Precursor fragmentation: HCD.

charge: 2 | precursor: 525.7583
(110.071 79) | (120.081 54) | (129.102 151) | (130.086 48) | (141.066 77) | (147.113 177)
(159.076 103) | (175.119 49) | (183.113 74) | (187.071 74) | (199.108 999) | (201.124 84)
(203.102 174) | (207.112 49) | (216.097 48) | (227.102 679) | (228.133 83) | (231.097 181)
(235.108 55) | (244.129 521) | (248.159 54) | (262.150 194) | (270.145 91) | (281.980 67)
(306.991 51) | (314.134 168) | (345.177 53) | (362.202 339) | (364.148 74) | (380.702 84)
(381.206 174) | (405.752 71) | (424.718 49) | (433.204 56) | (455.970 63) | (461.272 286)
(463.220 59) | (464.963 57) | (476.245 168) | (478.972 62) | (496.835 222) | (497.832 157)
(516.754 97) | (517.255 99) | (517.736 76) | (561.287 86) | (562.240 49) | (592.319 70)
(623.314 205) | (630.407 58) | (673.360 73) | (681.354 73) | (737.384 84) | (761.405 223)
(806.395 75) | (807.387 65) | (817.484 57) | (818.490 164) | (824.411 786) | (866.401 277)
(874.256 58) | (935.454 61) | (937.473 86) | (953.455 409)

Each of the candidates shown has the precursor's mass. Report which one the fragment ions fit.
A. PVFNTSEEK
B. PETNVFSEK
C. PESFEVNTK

The answer is C, PESFEVNTK.

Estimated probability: 99%
Marked peaks:
- immonium F, 120.08
- y1-H2O, 129.10
- y1-NH3, 130.09
- y1, 147.11
- a2, 199.11
- int(SF-CO), 207.11
- int(NT), 216.10
- b2, 227.10
- int(SF), 235.11
- y2, 248.16
- b3, 314.13
- y3-NH3, 345.18
- y3, 362.20
- int(ESF), 364.15
- y4, 461.27
- int(SFEV), 463.22
- parent-H2O++, 516.75
- parent-H2O++ M+1, 517.26
- y6, 737.38
- y7-H2O, 806.40
- y7-NH3, 807.39
- y7, 824.41
- y8-H2O, 935.45
- y8, 953.46